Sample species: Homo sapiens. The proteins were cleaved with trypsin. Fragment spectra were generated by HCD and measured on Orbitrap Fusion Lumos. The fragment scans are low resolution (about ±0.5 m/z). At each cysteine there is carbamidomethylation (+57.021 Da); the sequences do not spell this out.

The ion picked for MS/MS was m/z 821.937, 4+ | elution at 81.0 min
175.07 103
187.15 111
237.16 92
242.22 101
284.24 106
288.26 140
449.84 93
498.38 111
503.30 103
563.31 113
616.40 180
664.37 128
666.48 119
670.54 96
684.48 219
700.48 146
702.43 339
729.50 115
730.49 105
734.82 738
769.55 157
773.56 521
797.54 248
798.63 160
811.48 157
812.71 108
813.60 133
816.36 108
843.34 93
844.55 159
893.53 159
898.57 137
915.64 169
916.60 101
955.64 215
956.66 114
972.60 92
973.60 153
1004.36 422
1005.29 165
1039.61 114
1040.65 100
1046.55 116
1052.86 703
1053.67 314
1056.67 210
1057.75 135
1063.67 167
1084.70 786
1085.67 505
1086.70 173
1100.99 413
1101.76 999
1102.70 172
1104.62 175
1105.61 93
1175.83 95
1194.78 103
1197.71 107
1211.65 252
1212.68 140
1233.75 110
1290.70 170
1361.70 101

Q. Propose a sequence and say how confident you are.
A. LRLDVSITGEPPPVATWLKGDEVFTTTEGR (99%)

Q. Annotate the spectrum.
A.
m/z 1084.70: b10
m/z 734.82: y20+++
m/z 1052.86: y19++
m/z 773.56: b15++
m/z 1085.67: b10 13C
m/z 1004.36: y18++
m/z 1100.99: y20++
m/z 702.43: y19+++
m/z 1211.65: y11
m/z 797.54: b7
m/z 684.48: b6
m/z 955.64: b9 or y17++
m/z 1056.67: a10
m/z 798.63: b7 13C
m/z 893.53: y8-NH3
m/z 811.48: y7
m/z 769.55: a7
m/z 973.60: b18++
m/z 1212.68: y11 13C
m/z 898.57: b8
m/z 664.37: y6
m/z 666.48: b6-H2O
m/z 1039.61: y9
m/z 563.31: y5
m/z 498.38: b4
m/z 175.07: y1
m/z 242.22: a2
m/z 1361.70: b25++
m/z 670.54: y12++
m/z 449.84: b8++

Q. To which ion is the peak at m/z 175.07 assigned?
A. The ion at m/z 175.07 is y1, corresponding to the last residue (R), charge 1+.

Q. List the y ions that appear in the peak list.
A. y1, y5, y6, y7, y9, y11, y12, y18, y19 and y20.

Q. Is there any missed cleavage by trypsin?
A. Cleavage did not occur after R2 and K19; the total is 2.

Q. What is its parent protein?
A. Myosin-binding protein C, fast-type (MYBPC2, Q14324), residues 562 to 591.